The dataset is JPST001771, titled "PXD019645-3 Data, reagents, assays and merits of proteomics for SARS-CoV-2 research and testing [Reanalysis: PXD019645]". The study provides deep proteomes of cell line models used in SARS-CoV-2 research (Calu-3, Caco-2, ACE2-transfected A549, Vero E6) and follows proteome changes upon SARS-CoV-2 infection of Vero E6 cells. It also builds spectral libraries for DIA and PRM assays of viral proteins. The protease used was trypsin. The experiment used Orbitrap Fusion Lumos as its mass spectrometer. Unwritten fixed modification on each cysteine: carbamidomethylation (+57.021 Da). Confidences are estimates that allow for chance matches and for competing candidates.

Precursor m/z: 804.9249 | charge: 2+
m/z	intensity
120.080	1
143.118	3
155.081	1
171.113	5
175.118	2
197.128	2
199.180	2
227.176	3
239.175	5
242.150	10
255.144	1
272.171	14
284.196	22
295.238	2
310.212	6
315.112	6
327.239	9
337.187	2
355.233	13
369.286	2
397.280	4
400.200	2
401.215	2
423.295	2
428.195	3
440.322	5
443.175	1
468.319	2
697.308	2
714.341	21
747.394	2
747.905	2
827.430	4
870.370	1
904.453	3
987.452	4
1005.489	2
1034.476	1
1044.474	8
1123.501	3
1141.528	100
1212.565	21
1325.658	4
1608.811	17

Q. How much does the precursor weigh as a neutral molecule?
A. First m/z − 1.00728, then × 2: 1607.835 Da.

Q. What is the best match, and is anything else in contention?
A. GLLLAPGCLPSEEPR (confidence 0.99)

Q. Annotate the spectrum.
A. a2 = 143.118; internal PG = 155.081; b2 = 171.113; y1 = 175.118; internal LL-CO = 199.180; internal LL = 227.176; y2-NH3 = 255.144; y2 = 272.171; b3 = 284.196; internal PGC = 315.112; a4 = 369.286; b4 = 397.280; y3 = 401.215; internal PGCL = 428.195; a5 = 440.322; internal PSEE = 443.175; b5 = 468.319; y6-NH3 = 697.308; y6 = 714.341; y7 = 827.430; y8 = 987.452; y9 = 1044.474; y10 = 1141.528; y11 = 1212.565; y12 = 1325.658

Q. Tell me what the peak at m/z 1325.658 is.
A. m/z 1325.658 corresponds to y12, i.e. the last 12 residues (LAPGCLPSEEPR), charge 1+.